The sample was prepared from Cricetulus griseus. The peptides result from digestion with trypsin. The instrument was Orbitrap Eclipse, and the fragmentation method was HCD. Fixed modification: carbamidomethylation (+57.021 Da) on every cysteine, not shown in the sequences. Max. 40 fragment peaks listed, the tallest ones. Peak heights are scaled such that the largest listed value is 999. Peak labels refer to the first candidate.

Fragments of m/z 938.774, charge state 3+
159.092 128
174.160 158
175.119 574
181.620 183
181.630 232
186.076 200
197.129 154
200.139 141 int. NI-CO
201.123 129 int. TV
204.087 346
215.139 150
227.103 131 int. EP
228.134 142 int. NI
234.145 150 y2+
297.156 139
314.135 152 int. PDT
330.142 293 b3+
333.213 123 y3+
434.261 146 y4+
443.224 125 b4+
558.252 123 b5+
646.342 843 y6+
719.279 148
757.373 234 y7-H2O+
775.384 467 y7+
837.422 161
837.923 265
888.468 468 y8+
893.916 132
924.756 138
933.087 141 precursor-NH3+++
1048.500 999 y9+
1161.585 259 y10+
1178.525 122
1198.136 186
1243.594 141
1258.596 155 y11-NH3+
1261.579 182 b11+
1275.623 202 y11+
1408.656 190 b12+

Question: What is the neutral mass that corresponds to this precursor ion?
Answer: The calculation (m/z − 1.00728) × 3 returns 2813.300 Da.

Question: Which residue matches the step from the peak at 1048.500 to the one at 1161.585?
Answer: That is a gap of 113.085, so it matches leucine or isoleucine (L/I) (residue mass 113.084).

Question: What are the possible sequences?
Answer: {"NSQLDLMSKEDFMNICIEPDTVSK": 0.99}

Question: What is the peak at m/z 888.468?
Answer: m/z 888.468 is labelled y8+, which refers to the last 8 residues (IEPDTVSK), charge 1+.